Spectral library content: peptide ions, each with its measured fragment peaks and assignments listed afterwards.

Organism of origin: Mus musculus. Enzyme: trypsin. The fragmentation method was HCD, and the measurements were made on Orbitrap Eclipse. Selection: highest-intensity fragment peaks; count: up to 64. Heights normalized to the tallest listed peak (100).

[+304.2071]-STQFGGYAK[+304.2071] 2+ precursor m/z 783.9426
141.102	14	?
169.097	33	?
179.170	13	?
181.593	19	?
181.600	74	?
230.114	9	?
230.170	54	?
232.177	14	?
233.180	23	?
240.134	30	?
305.214	62	cleaved tag
323.172	10	?
341.182	8	?
364.251	11	a1
374.730	17	?
388.288	17	?
392.246	38	b1
433.272	17	?
440.283	38	?
451.320	100	y1
468.277	20	?
475.284	9	b2-H2O
493.293	31	b2
510.320	9	?
522.357	37	y2
580.362	10	?
593.358	21	a3
603.340	10	b3-H2O
621.352	51	b3
621.425	38	?
651.399	9	?
680.358	8	?
685.420	15	y3
740.426	24	a4
742.441	19	y4
748.452	47	?
751.921	42	?
768.421	28	b4
799.463	46	y5
823.484	13	?
825.444	17	b5
882.414	14	?
882.464	26	b6
916.541	23	?
939.440	11	?
946.532	31	y6
1017.530	26	a7
1024.529	10	?
1035.562	9	?
1045.527	38	b7
1057.567	9	y7-NH3
1116.562	27	b8
1175.639	13	y8
1262.666	10	?
1337.710	9	?
1341.698	13	?
1345.706	11	?
1347.711	11	?
1348.716	13	?
1388.716	11	?
1405.732	38	?
1406.734	48	?
1409.744	24	?
1411.755	54	?
Probability correct: 0.99

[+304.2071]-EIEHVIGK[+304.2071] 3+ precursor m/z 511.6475
110.071	60	Imm-H
120.081	6	?
136.076	14	?
148.782	3	?
148.792	4	?
148.802	2	?
159.091	9	?
175.119	3	?
181.596	5	?
185.165	3	?
187.144	4	?
209.139	3	?
221.103	2	?
227.102	3	?
230.170	11	?
233.180	3	?
267.109	3	internal EH
288.203	4	?
305.214	10	cleaved tag
306.159	5	?
362.236	3	?
374.171	2	?
380.193	2	internal IEH
384.222	3	?
388.288	5	?
392.246	4	?
393.227	12	?
404.283	3	?
406.262	4	a1
406.723	4	?
407.225	78	b4++
418.298	2	?
434.257	18	b1
442.761	5	?
450.317	2	?
451.320	51	y1
456.759	7	b5++
461.304	4	?
507.339	3	?
508.341	44	y2
519.346	3	a2
539.315	3	?
547.341	20	b2
550.388	3	?
564.404	7	?
576.331	28	?
621.425	49	y3
648.388	9	a3
665.451	4	?
668.358	3	?
675.381	5	?
676.383	100	b3
686.900	3	?
689.409	4	?
689.909	4	?
717.446	3	?
720.494	10	y4
739.394	10	?
785.447	3	a4
813.442	14	b4
867.482	3	?
868.436	8	?
912.510	2	b5
951.473	3	?
Probability correct: 0.99